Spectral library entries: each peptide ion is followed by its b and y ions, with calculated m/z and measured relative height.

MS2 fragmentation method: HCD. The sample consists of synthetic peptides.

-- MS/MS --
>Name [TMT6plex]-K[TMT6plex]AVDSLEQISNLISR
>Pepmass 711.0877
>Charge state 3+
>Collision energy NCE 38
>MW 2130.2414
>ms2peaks
436.784:999 b4++
665.393:470 b8++
601.363:423 b7++
480.300:364 b5++
689.394:341 y6
536.842:223 b6++
802.478:176 y7
175.119:153 y1
329.736:141 b2++
930.537:141 y8
379.270:129 b3++
1259.695:129 y11
602.362:118 y5
1059.579:118 y9
721.935:94 b9++
262.151:71 y2
294.218:71 b1++
822.472:71 b11++
375.235:59 y3
765.451:59 b10++
872.561:59 b4
488.319:47 y4
1201.719:47 b7
959.593:35 b5
979.072:35 b14++
1172.663:35 y10
1374.722:35 y12
658.465:24 b2
879.014:24 b12++
1072.677:24 b6
1329.778:12 b8

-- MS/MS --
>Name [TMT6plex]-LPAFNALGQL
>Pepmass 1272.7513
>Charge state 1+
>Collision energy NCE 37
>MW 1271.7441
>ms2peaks
343.254:999 b1
772.456:350 b5
511.344:290 b3
843.493:200 b6
658.413:160 b4
440.307:140 b2
956.577:50 b7
1013.598:40 b8
317.182:10 y3
930.504:10 y9
1141.657:10 b9

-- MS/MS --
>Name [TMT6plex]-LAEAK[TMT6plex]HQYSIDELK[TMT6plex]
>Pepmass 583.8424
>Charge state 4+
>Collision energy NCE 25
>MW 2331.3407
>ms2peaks
733.429:999 y4
376.276:807 y1
572.322:788 b11+++
615.337:749 b12+++
467.276:711 y6++
496.285:711 b9+++
412.920:672 b7+++
489.360:538 y2
554.848:461 b6++
618.402:442 y3
933.545:365 y6
533.980:327 b10+++
653.031:288 b13+++
846.513:250 y5
486.318:173 b5++
618.877:173 b7++
743.925:173 b9++
1096.609:135 y7
800.467:96 b10++
857.980:96 b11++
922.501:96 b12++
700.409:77 b8++
370.234:58 b6+++
612.837:58 y8++
245.184:38 y2++
423.760:38 y5++
543.334:38 b3
573.666:38 y10+++
597.345:38 y11+++
681.367:38 y9++
367.218:19 y4++

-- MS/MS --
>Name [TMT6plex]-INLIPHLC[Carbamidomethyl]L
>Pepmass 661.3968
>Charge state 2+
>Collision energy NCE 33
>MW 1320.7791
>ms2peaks
683.465:999 b4
459.292:789 b6++
570.381:320 b3
639.328:320 y5
595.849:220 b8++
515.834:210 b7++
292.133:140 y2
917.577:120 b6
405.217:70 y3
343.254:60 b1
457.297:50 b2
542.276:40 y4
780.518:30 b5
1030.661:20 b7

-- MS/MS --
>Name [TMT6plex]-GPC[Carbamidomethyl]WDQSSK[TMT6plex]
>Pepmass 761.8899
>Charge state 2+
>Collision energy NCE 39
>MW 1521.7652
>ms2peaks
845.381:999 b5
678.398:849 y4
287.192:719 b1
376.276:470 y1
550.340:470 y3
793.425:420 y5
463.308:380 y2
544.275:340 b3
730.354:190 b4
973.440:170 b6
979.505:160 y6
1236.588:160 y8
1060.472:100 b7
384.244:60 b2
618.798:60 y8++
1147.504:60 b8
1139.535:40 y7

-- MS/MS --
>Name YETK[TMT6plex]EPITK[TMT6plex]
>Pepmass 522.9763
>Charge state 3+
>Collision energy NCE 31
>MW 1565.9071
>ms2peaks
477.323:999 y2
687.460:976 y4
376.276:743 y1
344.234:465 y4++
880.461:441 b5
637.908:349 y7++
293.113:279 b2
590.407:232 y3
587.384:186 y6++
816.503:139 y5
376.213:116 b4++
440.734:116 b5++
489.261:116 b6++
702.429:116 y8++
751.419:116 b4
596.327:70 b8++

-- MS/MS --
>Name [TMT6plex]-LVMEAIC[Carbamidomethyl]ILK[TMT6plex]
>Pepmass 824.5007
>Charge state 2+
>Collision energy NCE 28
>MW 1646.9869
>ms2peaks
376.276:999 y1
343.254:959 b1
442.323:879 b2
762.474:689 y4
489.360:639 y2
702.406:549 b4
773.443:490 b5
886.527:490 b6
573.363:440 b3
946.596:440 y6
875.559:340 y5
1206.679:280 y8
1305.747:250 y9
602.444:210 y3
1272.726:200 b9
1159.642:180 b8
1075.638:160 y7
1046.558:150 b7

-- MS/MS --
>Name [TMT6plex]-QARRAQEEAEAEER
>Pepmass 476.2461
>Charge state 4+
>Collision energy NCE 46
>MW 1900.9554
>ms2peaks
175.119:999 y1
304.162:739 y2
504.241:509 y4
406.756:380 b5++
400.221:340 b8+++
599.828:330 b8++
704.321:270 y6
633.284:260 y5
357.207:200 b7+++
433.204:190 y3
699.868:190 b10++
466.914:130 b10+++
635.347:120 b9++
423.900:100 b9+++
358.229:90 b1
247.828:70 b4+++
293.187:50 b3++

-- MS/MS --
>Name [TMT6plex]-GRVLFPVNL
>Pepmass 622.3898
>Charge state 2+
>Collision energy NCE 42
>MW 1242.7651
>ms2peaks
450.287:999 b6++
401.760:370 b5++
499.821:220 b7++
328.226:180 b4++
802.514:180 b5
246.145:150 y2
556.843:140 b8++
655.445:110 b4
443.293:100 b2
442.266:90 y4
132.102:60 y1
542.361:50 b3
899.566:30 b6
998.635:30 b7
287.192:20 b1
345.213:20 y3
589.334:20 y5
1112.678:10 b8

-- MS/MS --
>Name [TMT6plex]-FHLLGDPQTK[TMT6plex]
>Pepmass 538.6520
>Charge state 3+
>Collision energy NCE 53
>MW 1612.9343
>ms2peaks
377.239:999 b1
514.298:779 b2
477.323:310 y2
376.276:300 y1
257.652:130 b2++
627.382:70 b3
605.382:60 y3
702.435:40 y4
314.194:20 b3++

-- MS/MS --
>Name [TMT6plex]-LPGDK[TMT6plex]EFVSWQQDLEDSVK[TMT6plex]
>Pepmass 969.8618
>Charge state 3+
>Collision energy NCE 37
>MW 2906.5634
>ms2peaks
343.254:999 b1
562.376:649 y3
376.276:609 y1
612.355:270 b4
677.403:220 y4
623.366:190 b7++
806.446:180 y5
672.900:160 b8++
716.416:160 b9++
919.530:160 y6
549.832:150 b6++
475.344:140 y2
1034.557:100 y7
873.485:70 b11++
995.028:70 b13++
1162.615:70 y8
809.456:50 b10++
1283.166:40 y18++
485.310:30 b5++
937.514:30 b12++
1148.615:30 y15++
1290.674:30 y9
440.307:20 b2
1098.656:20 b6
1173.604:20 b16++
1245.724:20 b7
1344.793:20 b8
1563.785:20 y11
497.328:10 b3
1051.570:10 b14++
1206.128:10 y16++
1431.825:10 b9
1476.753:10 y10